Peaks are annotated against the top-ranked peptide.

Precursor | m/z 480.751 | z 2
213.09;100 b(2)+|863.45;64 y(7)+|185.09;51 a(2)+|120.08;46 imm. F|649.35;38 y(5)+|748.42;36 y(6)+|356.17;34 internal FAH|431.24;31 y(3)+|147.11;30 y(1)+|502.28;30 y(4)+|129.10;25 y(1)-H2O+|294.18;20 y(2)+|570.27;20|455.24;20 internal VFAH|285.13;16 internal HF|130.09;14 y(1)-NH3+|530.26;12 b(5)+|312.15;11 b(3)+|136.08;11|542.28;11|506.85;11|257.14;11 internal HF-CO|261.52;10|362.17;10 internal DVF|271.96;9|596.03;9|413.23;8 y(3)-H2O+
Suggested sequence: PDVFAHFK
Estimated confidence: 99%
Modified residues: none
Explained intensity: 88%
Bond coverage: 7 of 7
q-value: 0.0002
Organism: Homo sapiens
Order not shown by the fragments: none

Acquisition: This sample is of Homo sapiens origin. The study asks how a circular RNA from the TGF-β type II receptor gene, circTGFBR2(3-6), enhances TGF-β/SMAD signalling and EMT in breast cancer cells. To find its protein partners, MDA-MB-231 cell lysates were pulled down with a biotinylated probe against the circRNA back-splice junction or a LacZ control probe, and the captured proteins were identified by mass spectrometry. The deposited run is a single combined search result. Sample details: strain: MDA-MB-231; material: cell lysate; extract: RNA pull-down with biotinylated antisense probe, on-bead tryptic digest. The proteins underwent trypsin digestion. Data were collected with HCD fragmentation on Orbitrap Exploris 480.